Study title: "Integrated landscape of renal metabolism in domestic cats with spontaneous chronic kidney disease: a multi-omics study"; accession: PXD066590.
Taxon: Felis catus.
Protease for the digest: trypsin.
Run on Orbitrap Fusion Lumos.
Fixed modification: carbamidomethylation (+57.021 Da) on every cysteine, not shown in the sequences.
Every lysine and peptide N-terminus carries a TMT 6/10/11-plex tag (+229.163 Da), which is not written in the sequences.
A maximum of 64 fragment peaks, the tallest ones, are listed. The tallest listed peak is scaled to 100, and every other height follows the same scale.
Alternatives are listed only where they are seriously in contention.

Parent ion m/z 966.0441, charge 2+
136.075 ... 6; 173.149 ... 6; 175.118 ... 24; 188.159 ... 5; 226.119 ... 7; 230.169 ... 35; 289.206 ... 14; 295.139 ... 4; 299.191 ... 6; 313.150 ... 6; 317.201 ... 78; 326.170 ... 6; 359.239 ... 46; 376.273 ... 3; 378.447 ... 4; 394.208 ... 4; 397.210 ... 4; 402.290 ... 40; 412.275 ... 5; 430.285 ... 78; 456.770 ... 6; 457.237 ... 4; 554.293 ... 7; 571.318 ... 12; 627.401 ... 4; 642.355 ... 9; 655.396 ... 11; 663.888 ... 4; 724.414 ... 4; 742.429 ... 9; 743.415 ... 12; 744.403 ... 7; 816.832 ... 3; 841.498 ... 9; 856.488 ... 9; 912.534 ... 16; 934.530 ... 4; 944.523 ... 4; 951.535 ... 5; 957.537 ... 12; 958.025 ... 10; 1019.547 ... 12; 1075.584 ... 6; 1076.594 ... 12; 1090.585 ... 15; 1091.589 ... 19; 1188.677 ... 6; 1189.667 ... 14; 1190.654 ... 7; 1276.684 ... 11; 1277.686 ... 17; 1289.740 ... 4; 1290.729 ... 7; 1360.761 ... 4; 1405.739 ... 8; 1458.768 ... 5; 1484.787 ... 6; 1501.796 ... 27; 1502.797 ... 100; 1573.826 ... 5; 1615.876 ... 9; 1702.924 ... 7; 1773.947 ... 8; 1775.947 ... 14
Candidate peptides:
1. SLPQSVAYLTAPDLAR (confidence 99%)
Mods: only the fixed ones; Share of listed intensity explained: 66%; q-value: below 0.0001; From protein: Acyl-coenzyme A oxidase (ACOX2, A0ABI7YSE2)
Peak assignments: {"immonium Y": 136.075, "y1": 175.118, "internal PQ": 226.119, "tag ion": 230.169, "a1": 289.206, "internal PQS-H2O": 295.139, "internal PQS": 313.150, "b1": 317.201, "internal PDL": 326.170, "y3": 359.239, "internal APDL": 397.210, "a2": 402.290, "b2-H2O": 412.275, "b2": 430.285, "y4-NH3": 457.237, "y5-NH3": 554.293, "y5": 571.318, "a4": 627.401, "y6": 642.355, "b4": 655.396, "b5-H2O": 724.414, "b5": 742.429, "b6": 841.498, "y8": 856.488, "b7": 912.534, "p-NH3++": 957.537, "y9": 1019.547, "y10": 1090.585, "y10 iso1": 1091.589, "b9": 1188.677, "y12": 1276.684, "y12 iso1": 1277.686, "b11": 1360.761, "y14": 1501.796}